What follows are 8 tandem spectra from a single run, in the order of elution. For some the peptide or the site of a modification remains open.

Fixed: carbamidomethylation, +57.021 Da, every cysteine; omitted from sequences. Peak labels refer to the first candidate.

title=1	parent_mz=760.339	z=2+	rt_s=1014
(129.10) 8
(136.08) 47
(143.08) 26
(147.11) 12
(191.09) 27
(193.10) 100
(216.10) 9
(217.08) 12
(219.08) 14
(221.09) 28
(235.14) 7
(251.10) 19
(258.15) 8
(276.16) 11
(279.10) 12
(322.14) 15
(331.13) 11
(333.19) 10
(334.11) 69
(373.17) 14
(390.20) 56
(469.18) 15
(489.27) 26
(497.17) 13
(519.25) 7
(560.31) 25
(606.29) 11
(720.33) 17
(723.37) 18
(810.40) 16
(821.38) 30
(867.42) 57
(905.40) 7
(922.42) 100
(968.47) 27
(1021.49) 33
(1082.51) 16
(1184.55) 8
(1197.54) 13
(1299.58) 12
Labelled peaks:
a2 193.10
y8 867.42
y3 390.20
immonium Y 136.08
b2 221.09
y9 968.47
y4 489.27
y5 560.31
int SY 251.10
y6 723.37
y10 1082.51
y7 810.40
b3 322.14
y3-NH3 373.17
y11 1197.54
y1 147.11
int TD 217.08
y2 276.16
int TDN 331.13
int NT 216.10
y2-H2O 258.15
y1-H2O 129.10
Putative IDs:
- GYTDNTGSYAVNEK at M+1 [99%]

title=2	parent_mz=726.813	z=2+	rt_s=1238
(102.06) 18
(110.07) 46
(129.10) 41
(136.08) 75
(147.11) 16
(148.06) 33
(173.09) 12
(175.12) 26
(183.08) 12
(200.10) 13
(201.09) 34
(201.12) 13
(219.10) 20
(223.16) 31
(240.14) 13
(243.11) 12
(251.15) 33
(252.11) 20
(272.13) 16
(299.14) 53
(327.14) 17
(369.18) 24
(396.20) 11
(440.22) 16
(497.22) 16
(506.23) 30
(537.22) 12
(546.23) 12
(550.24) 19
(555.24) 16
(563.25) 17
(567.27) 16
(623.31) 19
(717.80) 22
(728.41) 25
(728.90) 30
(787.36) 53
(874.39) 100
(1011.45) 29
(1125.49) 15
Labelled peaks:
y8 874.39
immonium Y 136.08
y7 787.36
a2 299.14
immonium H 110.07
y9²⁺ 506.23
y9 1011.45
y1 175.12
precursor-NH3²⁺ 717.80
int NH 252.11
y5-NH3 550.24
b2 327.14
y10²⁺ 563.25
y5 567.27
y9-H2O²⁺ 497.22
y10 1125.49
Putative IDs:
- YYNHSGYFGGMR at M+1 [99%]

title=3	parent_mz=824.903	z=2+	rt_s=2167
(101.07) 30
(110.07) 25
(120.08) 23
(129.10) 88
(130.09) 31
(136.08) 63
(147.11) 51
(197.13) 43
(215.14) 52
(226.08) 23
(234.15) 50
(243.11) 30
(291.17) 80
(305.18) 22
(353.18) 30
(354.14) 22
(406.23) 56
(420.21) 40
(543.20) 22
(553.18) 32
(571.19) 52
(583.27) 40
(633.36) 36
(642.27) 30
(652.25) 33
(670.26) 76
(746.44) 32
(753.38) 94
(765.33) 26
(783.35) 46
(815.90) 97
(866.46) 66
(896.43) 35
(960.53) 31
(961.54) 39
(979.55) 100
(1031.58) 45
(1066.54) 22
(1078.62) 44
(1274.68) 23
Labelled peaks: no assignments
Putative IDs: not identified

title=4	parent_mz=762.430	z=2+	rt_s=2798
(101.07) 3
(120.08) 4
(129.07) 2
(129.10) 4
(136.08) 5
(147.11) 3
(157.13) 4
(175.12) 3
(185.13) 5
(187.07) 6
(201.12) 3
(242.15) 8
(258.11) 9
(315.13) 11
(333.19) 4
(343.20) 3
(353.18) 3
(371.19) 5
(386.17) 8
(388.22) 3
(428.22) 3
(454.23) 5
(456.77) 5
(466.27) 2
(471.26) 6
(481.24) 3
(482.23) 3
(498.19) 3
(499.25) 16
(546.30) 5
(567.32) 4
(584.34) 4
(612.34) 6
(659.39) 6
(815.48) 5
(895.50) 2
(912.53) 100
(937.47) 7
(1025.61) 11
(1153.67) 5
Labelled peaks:
y9 912.53
b5 499.25
int GEQ 315.13
y10 1025.61
int EQ 258.11
int AGEQ 386.17
b3 242.15
y6 659.39
int GE 187.07
a5 471.26
b6 612.34
b4 371.19
y9²⁺ 456.77
b2 185.13
y5 546.30
y8 815.48
y11 1153.67
a2 157.13
a6 584.34
y3 333.19
int GEQL 428.22
b4-H2O 353.18
b5-NH3 482.23
y1 175.12
a4 343.20
immonium Q 101.07
b5-H2O 481.24
int AG 129.07
y9-NH3 895.50
Putative IDs:
- IAGEQLPGVLNVSAR [75%]

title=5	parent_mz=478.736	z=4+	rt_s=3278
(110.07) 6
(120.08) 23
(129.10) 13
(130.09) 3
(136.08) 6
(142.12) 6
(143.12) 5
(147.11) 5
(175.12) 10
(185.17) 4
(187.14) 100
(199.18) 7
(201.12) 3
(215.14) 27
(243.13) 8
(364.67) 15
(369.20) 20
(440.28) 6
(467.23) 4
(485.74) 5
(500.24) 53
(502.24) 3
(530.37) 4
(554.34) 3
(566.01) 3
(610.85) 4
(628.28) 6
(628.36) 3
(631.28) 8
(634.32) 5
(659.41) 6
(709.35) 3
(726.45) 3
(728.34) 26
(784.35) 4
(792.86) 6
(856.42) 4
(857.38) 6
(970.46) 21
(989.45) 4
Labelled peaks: no assignments
Putative IDs: none found

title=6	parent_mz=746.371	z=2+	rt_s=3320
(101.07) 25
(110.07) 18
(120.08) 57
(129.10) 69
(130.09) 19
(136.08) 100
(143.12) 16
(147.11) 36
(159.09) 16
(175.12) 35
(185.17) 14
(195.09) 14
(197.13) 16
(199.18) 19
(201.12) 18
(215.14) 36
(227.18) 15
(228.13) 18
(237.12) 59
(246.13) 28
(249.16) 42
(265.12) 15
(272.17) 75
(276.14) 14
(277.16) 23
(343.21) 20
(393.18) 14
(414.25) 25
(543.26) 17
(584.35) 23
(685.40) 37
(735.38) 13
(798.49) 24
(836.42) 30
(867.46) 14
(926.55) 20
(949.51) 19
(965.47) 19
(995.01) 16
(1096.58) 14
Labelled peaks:
immonium Y 136.08
y1-H2O 129.10
a2 237.12
immonium F 120.08
y1 147.11
y7 836.42
immonium Q 101.07
y1-NH3 130.09
y8 949.51
b2 265.12
b3 393.18
y9 1096.58
y6 735.38
Putative IDs:
- TYQFITSMQEIK at M+3 [80%]
- TYQ[Deamidated]FITSMQEIK at M+2 [10%]
Either deamidation, or the instrument picked a heavier isotope.

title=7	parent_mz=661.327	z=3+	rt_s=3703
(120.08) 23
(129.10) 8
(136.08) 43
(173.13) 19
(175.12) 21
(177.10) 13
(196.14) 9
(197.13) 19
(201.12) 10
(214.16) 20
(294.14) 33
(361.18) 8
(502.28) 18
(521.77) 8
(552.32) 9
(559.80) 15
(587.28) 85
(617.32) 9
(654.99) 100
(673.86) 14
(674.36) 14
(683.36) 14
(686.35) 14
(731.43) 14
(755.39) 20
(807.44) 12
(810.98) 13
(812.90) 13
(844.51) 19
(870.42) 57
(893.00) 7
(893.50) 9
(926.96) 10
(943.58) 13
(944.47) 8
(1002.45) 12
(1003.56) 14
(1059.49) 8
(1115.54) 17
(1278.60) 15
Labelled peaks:
precursor-H2O³⁺ 654.99
y5 587.28
y14²⁺ 870.42
immonium Y 136.08
y5²⁺ 294.14
y1 175.12
a2 214.16
y12²⁺ 755.39
int VP 197.13
b9-NH3 1115.54
b10-NH3 1278.60
y9²⁺ 559.80
y11²⁺ isotope 674.36
y6 686.35
y11²⁺ 673.86
y13²⁺ 812.90
b8-NH3 1002.45
y15²⁺ 926.96
y10²⁺ 617.32
y3 361.18
Putative IDs:
- QLDDYIDRLYVPEADR at M+1 [99%]

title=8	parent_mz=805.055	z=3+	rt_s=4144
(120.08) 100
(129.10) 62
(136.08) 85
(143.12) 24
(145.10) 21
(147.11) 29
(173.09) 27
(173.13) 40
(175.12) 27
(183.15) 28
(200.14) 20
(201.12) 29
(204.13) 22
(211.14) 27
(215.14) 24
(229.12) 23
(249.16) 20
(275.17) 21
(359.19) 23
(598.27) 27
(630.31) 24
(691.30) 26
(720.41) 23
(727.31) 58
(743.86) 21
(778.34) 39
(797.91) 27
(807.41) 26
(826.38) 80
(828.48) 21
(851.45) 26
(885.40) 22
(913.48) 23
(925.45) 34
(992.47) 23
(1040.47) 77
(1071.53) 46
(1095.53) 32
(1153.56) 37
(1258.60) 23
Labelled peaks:
immonium Y 136.08
y7 826.38
y9 1040.47
y1-H2O 129.10
y6 727.31
y10 1153.56
y8 925.45
b11 1095.53
int LD-CO 201.12
y1 147.11
int PL-CO 183.15
y5 598.27
int PL 211.14
b12 1258.60
int LD 229.12
b3 359.19
b9 885.40
y2 204.13
b14²⁺ 743.86
y3 275.17
Putative IDs:
- TKEPGAN[Deamidated]GEPLYLDVVECYAGK at M+2 [90%]

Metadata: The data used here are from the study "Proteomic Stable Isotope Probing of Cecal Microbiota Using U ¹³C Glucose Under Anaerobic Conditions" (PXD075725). Proteomic stable isotope probing was used to identify active members of mouse cecal microbiota that assimilate carbon from glucose. Cecal microbiota were incubated anaerobically in deoxygenated M9 medium with 100% U-13C glucose, and proteins were analysed by metaproteomics to measure 13C incorporation. Sample details: organism: mouse cecal microbiota; treatment: 100% U-13C glucose labelling; medium: deoxygenated M9 medium with 0.3 g/L sodium thioglycolate; setting: anaerobic incubation. Proteolysis: trypsin. MS instrument: Orbitrap Fusion Lumos | fragmentation: HCD.